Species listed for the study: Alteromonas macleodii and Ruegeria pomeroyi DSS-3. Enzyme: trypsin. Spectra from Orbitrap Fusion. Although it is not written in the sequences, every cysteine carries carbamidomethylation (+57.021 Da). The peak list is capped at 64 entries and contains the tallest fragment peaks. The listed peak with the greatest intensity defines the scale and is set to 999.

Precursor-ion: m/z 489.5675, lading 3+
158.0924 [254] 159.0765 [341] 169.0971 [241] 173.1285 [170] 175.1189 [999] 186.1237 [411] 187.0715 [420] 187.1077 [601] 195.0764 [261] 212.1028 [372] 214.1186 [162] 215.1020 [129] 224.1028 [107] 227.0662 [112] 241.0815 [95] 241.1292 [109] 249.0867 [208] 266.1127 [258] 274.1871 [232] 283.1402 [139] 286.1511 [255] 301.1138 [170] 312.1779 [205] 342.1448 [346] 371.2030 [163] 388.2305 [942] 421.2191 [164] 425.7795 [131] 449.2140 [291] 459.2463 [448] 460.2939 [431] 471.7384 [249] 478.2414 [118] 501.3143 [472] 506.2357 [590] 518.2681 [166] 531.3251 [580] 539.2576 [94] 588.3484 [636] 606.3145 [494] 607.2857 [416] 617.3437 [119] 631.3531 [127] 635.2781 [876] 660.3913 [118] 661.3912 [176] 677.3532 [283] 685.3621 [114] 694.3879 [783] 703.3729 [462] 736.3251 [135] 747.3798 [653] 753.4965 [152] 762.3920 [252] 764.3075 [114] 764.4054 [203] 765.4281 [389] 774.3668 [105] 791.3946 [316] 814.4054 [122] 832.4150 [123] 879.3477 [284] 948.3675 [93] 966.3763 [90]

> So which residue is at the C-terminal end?
Arginine (R).

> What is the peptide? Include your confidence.
REYGEEDSLNVR
Match confidence: 99%

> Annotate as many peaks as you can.
mz,ion
158.0924,y1-NH3
175.1189,y1
274.1871,y2
286.1511,b2
371.2030,y3-NH3
388.2305,y3
421.2191,a3
449.2140,b3
478.2414,a4
501.3143,y4
506.2357,b4
588.3484,y5
607.2857,a5
635.2781,b5
685.3621,y6-H2O
703.3729,y6
814.4054,y7-H2O
832.4150,y7
879.3477,b7
948.3675,b8-H2O
966.3763,b8

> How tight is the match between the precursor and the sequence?
Theoretical m/z = 489.5672, thus error = +0.6 ppm.

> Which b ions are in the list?
b2, b3, b4, b5, b7 and b8.